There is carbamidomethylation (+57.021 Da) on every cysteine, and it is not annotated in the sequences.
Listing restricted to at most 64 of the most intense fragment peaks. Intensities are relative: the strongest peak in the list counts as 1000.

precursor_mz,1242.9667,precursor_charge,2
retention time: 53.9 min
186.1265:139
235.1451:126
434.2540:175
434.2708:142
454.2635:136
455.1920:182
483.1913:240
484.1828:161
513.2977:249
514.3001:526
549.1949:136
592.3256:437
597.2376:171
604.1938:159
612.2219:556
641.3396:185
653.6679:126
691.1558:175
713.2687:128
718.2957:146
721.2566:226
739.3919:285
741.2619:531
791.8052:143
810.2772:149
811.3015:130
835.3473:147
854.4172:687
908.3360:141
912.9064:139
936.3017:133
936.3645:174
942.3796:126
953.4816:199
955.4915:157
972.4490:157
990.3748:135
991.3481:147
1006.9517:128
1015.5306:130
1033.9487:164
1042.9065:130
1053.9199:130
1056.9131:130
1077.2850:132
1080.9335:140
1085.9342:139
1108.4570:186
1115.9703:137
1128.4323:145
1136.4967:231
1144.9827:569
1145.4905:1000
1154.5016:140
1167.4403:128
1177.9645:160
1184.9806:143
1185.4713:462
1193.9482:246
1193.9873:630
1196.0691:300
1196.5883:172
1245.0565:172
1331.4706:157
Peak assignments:
434.25 → y(4)
592.33 → y(6)
612.22 → b(5)
713.27 → a(6)
739.39 → y(7)
741.26 → b(6)
810.28 → b(7)-H3PO4
854.42 → y(8)
953.48 → y(9)
1085.93 → y(19)-H3PO4++
1193.99 → precursor-H3PO4++
Best candidate: DTEHEES[Phospho]S[Phospho]NDDLVDFSALSSK
Estimated probability: 99%
Modified residues: phosphorylation on S7 and phosphorylation on S8
Chemical formula: C95H147N25O49P2
Cleavages seen: 7 of 20
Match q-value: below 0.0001
From protein: Zinc finger protein castor homolog 1 (CASZ1, Q86V15)
Species: Homo sapiens

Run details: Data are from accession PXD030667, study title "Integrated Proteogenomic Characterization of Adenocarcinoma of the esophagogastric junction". Taxon: Homo sapiens. The enzyme used for digestion was trypsin. The experiment used autoflex as its mass spectrometer.